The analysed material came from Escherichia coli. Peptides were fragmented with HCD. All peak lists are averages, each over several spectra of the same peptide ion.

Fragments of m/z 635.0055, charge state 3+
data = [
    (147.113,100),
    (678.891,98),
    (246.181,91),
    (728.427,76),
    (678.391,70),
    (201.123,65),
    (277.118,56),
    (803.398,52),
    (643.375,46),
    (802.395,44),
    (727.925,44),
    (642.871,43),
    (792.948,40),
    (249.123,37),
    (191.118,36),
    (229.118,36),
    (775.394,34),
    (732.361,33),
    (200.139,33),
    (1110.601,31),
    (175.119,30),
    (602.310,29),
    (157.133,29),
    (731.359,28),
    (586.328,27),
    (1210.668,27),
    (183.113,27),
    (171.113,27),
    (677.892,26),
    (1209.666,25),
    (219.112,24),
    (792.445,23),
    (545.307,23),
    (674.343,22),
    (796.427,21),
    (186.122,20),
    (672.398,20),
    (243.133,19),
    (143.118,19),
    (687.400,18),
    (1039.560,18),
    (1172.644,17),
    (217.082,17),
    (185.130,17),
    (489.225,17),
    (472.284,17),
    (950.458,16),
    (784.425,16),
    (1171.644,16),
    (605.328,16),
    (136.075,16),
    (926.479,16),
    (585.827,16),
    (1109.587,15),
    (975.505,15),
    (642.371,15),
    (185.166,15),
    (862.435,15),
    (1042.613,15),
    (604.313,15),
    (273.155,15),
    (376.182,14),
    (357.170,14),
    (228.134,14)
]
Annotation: y1 +K = 147.113 | y6 = 605.328 | y8 +QE = 862.435 | y9 +L = 975.505 | b2 +N[+0.9840]I = 229.118 | y11-NH3^2 = 585.827 | a2 = 201.123
Rank 1: N[+0.9840]IGDTLTIVLQENVSASK [0.90]
Chemical formula: C81H139N21O31 | Theoretical neutral mass: 1901.9946 Da | Intensity explained: 14% | Protein match: Flagellar L-ring protein (flgH, P0A6S0) | Protein positions: 73-90 | Taxon: Escherichia coli | Order not fixed by the main ion series: N1-I2, G3-V9, Q11-E12, N13-S17